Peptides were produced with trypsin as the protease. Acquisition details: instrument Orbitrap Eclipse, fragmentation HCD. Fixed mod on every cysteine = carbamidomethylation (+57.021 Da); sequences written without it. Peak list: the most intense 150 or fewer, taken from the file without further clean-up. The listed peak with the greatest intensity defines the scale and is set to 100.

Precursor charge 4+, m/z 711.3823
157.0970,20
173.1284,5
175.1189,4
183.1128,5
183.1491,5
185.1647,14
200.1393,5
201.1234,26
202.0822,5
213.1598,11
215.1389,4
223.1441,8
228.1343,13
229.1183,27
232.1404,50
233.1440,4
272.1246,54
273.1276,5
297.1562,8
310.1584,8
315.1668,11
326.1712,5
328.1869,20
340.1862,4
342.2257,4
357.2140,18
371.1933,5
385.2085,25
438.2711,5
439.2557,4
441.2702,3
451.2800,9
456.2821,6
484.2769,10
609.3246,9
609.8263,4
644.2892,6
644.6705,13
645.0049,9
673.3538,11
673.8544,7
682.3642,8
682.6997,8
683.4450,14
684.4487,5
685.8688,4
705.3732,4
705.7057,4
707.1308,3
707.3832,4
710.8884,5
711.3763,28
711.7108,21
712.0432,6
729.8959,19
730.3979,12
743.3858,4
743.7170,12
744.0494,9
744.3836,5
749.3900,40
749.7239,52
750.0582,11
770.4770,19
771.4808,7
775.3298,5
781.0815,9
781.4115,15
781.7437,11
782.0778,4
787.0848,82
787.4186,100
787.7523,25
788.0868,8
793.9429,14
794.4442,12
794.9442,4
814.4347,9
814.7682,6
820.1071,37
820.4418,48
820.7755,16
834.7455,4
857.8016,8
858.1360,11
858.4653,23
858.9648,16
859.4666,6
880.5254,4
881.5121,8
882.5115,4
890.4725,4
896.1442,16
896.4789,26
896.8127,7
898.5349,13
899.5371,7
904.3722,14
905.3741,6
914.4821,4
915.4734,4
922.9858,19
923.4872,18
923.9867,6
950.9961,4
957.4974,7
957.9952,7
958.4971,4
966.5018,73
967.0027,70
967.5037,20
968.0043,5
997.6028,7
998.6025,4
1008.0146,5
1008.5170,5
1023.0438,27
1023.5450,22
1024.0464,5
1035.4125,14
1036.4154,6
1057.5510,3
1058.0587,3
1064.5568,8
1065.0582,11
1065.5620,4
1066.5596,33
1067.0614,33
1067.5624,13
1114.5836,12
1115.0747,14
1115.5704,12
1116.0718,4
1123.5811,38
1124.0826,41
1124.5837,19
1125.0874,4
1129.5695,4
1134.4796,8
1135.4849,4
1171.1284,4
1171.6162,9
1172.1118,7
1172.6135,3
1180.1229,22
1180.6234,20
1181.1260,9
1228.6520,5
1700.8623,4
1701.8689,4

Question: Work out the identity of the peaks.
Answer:
- 787.4186: y21+++ iso1
- 787.0848: y21+++
- 966.5018: y17++
- 967.0027: y17++ iso1
- 272.1246: b3
- 749.7239: y20+++ iso1
- 232.1404: y2
- 820.4418: y22+++ iso1
- 1124.0826: y20++ iso1
- 749.3900: y20+++
- 1123.5811: y20++
- 820.1071: y22+++
- 1066.5596: y19++
- 1067.0614: y19++ iso1
- 229.1183: int DL
- 1023.0438: y18++
- 896.4789: y24+++ iso1
- 201.1234: int SL
- 385.2085: b4
- 787.7523: y21+++ iso2
- 858.4653: y15++
- 1180.1229: y21++
- 1023.5450: y18++ iso1
- 1180.6234: y21++ iso1
- 328.1869: int VDL
- 157.0970: b2
- 967.5037: y17++ iso2
- 729.8959: y13++
- 922.9858: y16++
- 1124.5837: y20++ iso2
- 923.4872: y16++ iso1
- 357.2140: a4
- 820.7755: y22+++ iso2
- 858.9648: y15++ iso1
- 896.1442: y24+++
- 781.4115: b8-NH3
- 185.1647: int LV-CO
- 793.9429: y14++
- 1067.5624: y19++ iso2
- 228.1343: int LN
- 644.6705: y17+++
- 730.3979: y13++ iso1
- 794.4442: y14++ iso1
- 1114.5836: y20-H2O++
- 673.3538: y12++
- 750.0582: y20+++ iso2
- 315.1668: int LNS
- 213.1598: int LV
- 858.1360: y23+++ iso1
- 484.2769: b5
- 1181.1260: y21++ iso2
- 1171.6162: y21-NH3++
- 645.0049: y17+++ iso1
- 609.3246: y11++
- 682.6997: y18+++ iso1
- 682.3642: y18+++
- 297.1562: int LNS-H2O
- 857.8016: y23+++
- 788.0868: y21+++ iso3
- 1172.1118: y21-NH3++ iso1
- 896.8127: y24+++ iso2
- 957.9952: y17-H2O++ iso1
- 957.4974: y17-H2O++
- 673.8544: y12++ iso1
- 456.2821: a5
- 923.9867: y16++ iso2
- 859.4666: y15++ iso2
- 173.1284: int SL-CO
- 968.0043: y17++ iso3
- 1024.0464: y18++ iso2
- 202.0822: int NS
- 183.1128: int SL-H2O
- 273.1276: b3 iso1
- 200.1393: int LN-CO
- 1125.0874: y20++ iso3
- 609.8263: y11++ iso1
- 1129.5695: y10-NH3
- 707.3832: precursor-NH3++++ iso1
- 1171.1284: y21-H2O++
- 233.1440: y2 iso1
- 794.9442: y14++ iso2
- 958.4971: y17-H2O++ iso2
- 175.1189: y1
- 1057.5510: y19-H2O++
- 1058.0587: y19-H2O++ iso1
- 1172.6135: y21-NH3++ iso2
- 707.1308: precursor-NH3++++
- 441.2702: int DLVL

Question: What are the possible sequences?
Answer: GVDLVLNSLSEEKLQASIRCLGLN[+0.9840]GR
Confidence in the match: 98%
Alternatives: none

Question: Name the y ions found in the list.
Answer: y1, y2, y11, y12, y13, y14, y15, y16, y17, y18, y19, y20, y21, y22, y23 and y24.

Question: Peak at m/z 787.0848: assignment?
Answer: The identity of the m/z 787.0848 peak is y21+++: the last 21 residues (LNSLSEEKLQASIRCLGLNGR), charge 3+.

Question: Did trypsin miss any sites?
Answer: The peptide has 2, after K13 and R19.

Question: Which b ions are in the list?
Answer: b2, b3, b4 and b5.